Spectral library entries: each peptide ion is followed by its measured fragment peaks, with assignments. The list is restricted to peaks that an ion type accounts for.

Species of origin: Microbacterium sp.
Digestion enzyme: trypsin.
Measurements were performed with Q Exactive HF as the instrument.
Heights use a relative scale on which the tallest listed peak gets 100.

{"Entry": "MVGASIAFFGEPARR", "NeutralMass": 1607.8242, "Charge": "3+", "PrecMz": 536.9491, "ms2": [[203.121, 100.0, "a2"], [175.119, 23.5, "y1"], [231.116, 13.5, "b2"], [129.102, 13.1, "int(VG-CO)"], [499.311, 9.8, "y4"], [689.865, 8.1, "y13^2"], [120.081, 7.9, "F immonium"], [216.099, 7.9, "int(GAS)"], [288.138, 5.7, "b3"], [173.129, 5.7, "int(SI-CO)"], [668.352, 5.6, "y6-NH3"], [815.420, 5.3, "y7-NH3"], [962.484, 5.0, "y8-NH3"], [482.284, 4.5, "y4-NH3"], [1050.556, 4.1, "y9"], [685.377, 4.1, "y6"], [979.514, 3.9, "y8"], [112.087, 3.6, "R-NH3 immonium"], [1033.532, 3.5, "y9-NH3"], [129.066, 3.4, "int(GA)"], [201.124, 2.2, "int(SI)"], [187.072, 2.1, "int(GE)"], [832.443, 2.0, "y7"], [157.097, 1.9, "int(VG)"], [159.078, 1.5, "int(AS)"]]}
Confidence in the match: near certain, 99%

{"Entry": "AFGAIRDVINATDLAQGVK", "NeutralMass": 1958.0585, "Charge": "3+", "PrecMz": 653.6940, "ms2": [[191.118, 100.0, "a2"], [185.128, 52.1, "int(AI)"], [157.133, 45.7, "int(AI-CO)"], [831.456, 44.8, "y8"], [830.452, 33.9, "b8"], [730.409, 30.3, "y7"], [943.535, 26.3, "b9"], [219.113, 25.9, "b2"], [1016.535, 23.6, "y10"], [615.384, 23.0, "y6"], [147.113, 20.6, "y1"], [731.389, 18.8, "b7"], [902.497, 18.4, "y9"], [502.298, 18.3, "y5"], [303.202, 16.9, "y3"], [276.134, 16.1, "b3"], [187.107, 14.0, "int(DV-CO)"], [1057.584, 11.9, "b10"], [431.260, 11.3, "y4"], [173.092, 10.3, "int(AT)"], [215.102, 10.3, "int(DV)"], [158.092, 9.2, "int(NA-CO)"], [145.097, 9.0, "int(AT-CO)"], [870.986, 9.0, "y17^2"], [186.087, 8.8, "int(NA)"]]}
Confidence in the match: near certain, 99%

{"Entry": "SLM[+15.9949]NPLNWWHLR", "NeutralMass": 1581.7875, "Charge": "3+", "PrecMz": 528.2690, "ms2": [[173.129, 100.0, "a2"], [159.092, 26.7, "W immonium"], [175.119, 22.0, "y1"], [911.453, 21.3, "y6"], [425.261, 11.2, "y3"], [201.124, 10.3, "b2"], [797.417, 7.7, "y5"], [1121.579, 7.5, "y8"], [611.349, 7.0, "y4"], [110.072, 6.2, "H immonium"]]}
Confidence in the match: near certain, 99%

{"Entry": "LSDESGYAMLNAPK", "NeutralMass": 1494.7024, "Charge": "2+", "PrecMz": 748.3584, "ms2": [[173.129, 100.0, "a2"], [1051.531, 88.7, "y10"], [244.166, 83.1, "y2"], [964.493, 66.2, "y9"], [744.405, 54.6, "y7"], [201.124, 51.6, "b2"], [245.077, 25.3, "int(DE)"], [1295.606, 25.2, "y12"], [203.066, 23.4, "int(SD)"], [429.247, 22.7, "y4"], [673.371, 21.9, "y6"], [542.330, 21.6, "y5"], [217.081, 18.5, "int(ES)"], [298.139, 18.1, "b3-H2O"], [332.109, 16.3, "int(SDE)"], [907.466, 14.5, "y8"], [316.149, 14.0, "b3"], [314.098, 12.7, "int(SDE-H2O)"]]}
Confidence in the match: near certain, 99%